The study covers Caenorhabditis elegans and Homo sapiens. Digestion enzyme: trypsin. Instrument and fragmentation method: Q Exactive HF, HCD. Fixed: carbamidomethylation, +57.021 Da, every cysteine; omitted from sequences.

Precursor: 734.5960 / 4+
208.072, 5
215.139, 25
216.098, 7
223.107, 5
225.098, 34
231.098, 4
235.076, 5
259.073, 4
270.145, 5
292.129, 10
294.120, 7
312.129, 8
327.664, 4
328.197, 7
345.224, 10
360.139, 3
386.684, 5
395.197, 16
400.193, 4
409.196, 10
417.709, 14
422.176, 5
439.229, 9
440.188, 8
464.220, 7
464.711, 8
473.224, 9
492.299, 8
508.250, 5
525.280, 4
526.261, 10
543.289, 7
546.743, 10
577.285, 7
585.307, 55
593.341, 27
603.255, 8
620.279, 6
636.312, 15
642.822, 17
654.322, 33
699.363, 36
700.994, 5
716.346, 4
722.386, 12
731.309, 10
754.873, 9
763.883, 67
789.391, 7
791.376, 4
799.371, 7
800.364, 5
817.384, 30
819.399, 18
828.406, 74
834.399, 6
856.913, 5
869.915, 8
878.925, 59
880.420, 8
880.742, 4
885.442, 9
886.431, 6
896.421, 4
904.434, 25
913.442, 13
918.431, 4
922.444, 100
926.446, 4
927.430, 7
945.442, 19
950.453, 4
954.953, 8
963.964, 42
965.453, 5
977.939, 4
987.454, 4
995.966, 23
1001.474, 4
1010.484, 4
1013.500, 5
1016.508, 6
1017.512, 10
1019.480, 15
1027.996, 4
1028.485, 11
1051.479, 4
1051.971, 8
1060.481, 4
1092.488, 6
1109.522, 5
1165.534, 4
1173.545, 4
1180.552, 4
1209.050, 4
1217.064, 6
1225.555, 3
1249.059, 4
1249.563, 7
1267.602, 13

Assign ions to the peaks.
345.224 (y3); 492.299 (y4); 593.341 (y5); 722.386 (y6); 885.442 (y7); 1013.500 (y8); 585.307 (y9++); 642.822 (y10++); 699.363 (y11++); 763.883 (y12++); 828.406 (y13++); 878.925 (y14++); 922.444 (y15++); 995.966 (y16++); 1249.059 (y20++); 215.139 (b2); 439.229 (b4); 526.261 (b5); 654.322 (b6); 327.664 (b6++); 817.384 (b7); 409.196 (b7++); 945.442 (b8); 473.224 (b8++); 1092.488 (b9); 546.743 (b9++); 328.197 (y3-NH3); 1267.602 (y10-NH3); 754.873 (y12-H2O++); 819.399 (y13-H2O++); 869.915 (y14-H2O++); 913.442 (y15-H2O++); 963.964 (y16-CH4SO++); 987.454 (y16-NH3++); 1051.479 (y17-NH3++); 1217.064 (y20-CH4SO++); 508.250 (b5-H2O); 636.312 (b6-H2O); 799.371 (b7-H2O); 800.364 (b7-NH3); 400.193 (b7-H2O++); 927.430 (b8-H2O); 464.220 (b8-H2O++); 464.711 (b8-NH3++); 1028.485 (b9-CH4SO); 789.391 (a7); 216.098 (int SQ); 225.098 (int SH); 231.098 (int TE); 235.076 (int M[Oxidation]S); 292.129 (int QY); 294.120 (int SHS-H2O); 312.129 (int SHS); 360.139 (int TEE); 440.188 (int SHSQ); 1249.563 (y20++ 13C)

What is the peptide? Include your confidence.
TISHSQYQM[Oxidation]STEEIDRQYETFGLR
Match confidence: 0.99

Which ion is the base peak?
Ion y15++ is the peak at m/z 922.444: the last 15 residues (STEEIDRQYETFGLR), charge 2+.

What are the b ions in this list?
b2, b4, b5, b6, b7, b8 and b9.